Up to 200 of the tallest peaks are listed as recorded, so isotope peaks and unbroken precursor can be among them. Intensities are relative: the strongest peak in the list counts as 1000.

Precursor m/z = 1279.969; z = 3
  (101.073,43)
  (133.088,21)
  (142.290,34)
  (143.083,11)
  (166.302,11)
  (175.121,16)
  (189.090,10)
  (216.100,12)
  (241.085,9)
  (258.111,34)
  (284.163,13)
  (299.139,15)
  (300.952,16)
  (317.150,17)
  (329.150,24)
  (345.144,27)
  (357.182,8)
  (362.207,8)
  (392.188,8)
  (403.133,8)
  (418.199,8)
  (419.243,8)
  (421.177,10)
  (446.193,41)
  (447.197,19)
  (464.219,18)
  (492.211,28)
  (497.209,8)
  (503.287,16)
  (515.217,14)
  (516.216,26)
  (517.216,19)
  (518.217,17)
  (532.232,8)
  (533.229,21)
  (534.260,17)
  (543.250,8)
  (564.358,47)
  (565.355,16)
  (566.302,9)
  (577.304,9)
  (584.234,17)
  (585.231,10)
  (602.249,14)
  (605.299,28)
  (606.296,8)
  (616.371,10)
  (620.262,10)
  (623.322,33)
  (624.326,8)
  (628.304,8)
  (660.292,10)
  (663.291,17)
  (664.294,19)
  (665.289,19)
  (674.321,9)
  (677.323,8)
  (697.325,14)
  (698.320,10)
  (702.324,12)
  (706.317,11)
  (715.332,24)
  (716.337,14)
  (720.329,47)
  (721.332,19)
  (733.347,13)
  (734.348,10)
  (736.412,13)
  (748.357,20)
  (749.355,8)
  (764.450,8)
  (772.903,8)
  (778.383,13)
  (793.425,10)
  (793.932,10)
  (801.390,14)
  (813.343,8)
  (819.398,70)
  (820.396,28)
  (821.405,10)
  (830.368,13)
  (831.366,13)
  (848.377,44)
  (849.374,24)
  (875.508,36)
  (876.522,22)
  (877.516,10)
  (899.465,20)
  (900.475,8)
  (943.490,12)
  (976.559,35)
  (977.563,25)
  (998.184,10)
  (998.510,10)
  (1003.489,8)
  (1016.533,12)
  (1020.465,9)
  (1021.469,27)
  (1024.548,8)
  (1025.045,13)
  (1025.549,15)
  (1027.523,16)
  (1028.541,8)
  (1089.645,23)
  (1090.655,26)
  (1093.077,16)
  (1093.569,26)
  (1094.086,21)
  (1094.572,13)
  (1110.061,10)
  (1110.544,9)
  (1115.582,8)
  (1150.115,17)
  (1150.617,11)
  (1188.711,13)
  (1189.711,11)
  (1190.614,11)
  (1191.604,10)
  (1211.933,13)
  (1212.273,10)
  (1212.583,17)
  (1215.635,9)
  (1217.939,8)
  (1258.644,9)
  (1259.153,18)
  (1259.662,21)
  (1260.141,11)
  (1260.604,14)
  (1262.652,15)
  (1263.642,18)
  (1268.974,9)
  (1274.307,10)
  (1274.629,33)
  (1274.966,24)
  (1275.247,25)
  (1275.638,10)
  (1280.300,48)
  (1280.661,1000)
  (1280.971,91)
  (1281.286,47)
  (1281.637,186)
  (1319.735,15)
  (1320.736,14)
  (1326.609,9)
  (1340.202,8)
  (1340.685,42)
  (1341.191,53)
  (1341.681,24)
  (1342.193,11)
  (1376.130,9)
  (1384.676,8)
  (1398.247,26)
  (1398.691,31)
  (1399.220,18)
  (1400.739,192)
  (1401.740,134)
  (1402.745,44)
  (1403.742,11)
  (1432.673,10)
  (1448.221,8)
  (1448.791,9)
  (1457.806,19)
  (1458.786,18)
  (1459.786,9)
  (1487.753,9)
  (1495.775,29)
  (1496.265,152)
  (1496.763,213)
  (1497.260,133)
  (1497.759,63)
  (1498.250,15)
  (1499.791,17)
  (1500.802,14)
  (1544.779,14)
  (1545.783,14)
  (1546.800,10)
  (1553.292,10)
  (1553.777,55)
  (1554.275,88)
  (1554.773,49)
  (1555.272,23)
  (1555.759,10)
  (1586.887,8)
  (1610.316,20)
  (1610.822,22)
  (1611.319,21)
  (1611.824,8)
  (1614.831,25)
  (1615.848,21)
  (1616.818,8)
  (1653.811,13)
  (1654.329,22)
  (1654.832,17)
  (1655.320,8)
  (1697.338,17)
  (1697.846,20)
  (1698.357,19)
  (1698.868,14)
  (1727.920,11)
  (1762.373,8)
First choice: TSQESSLDPVDYSMLHYGLEHEMVITPVDYLLR
Match probability: 99%
Other possibilities: none found
Mods: none
Chemical formula: C170H261N41O56S2
Theoretical neutral mass: 3836.8277 Da
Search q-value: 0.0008
Residues whose order the peaks leave open: T1-S2, P9-D11, S13-L15, Y17-E20, E22-M23, P27-D29, Y30-L32
Assignments: 175.121 [y1]; 564.358 [y4]; 875.508 [y7]; 976.559 [y8]; 1089.645 [y9]; 1188.711 [y10]; 1448.791 [y12]; 793.425 [y13++]; 1024.548 [y17++]; 1093.077 [y18++]; 1258.644 [y21++]; 1340.202 [y22++]; 1495.775 [y25++]; 1553.292 [y26++]; 189.090 [b2]; 317.150 [b3]; 446.193 [b4]; 533.229 [b5]; 620.262 [b6]; 733.347 [b7]; 848.377 [b8]; 1544.779 [y26-NH3++]; 299.139 [b3-H2O]; 515.217 [b5-H2O]; 602.249 [b6-H2O]; 715.332 [b7-H2O]; 830.368 [b8-H2O]; 418.199 [a4]; 1274.307 [precursor-NH3+++]; 101.073 [imm Q]; 447.197 [b4 iso1]; 716.337 [b7-H2O iso1]; 734.348 [b7 iso1]; 793.932 [y13++ iso1]; 831.366 [b8-H2O iso1]; 849.374 [b8 iso1]; 977.563 [y8 iso1]; 1025.045 [y17++ iso1]; 1025.549 [y17++ iso2]; 1090.655 [y9 iso1]; 1093.569 [y18++ iso1]; 1189.711 [y10 iso1]; 1259.153 [y21++ iso1]; 1259.662 [y21++ iso2]

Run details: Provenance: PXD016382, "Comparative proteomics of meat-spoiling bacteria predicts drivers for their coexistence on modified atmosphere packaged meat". Peptides were generated by digestion with trypsin. MS2 spectra: HCD, acquired on Q Exactive HF-X.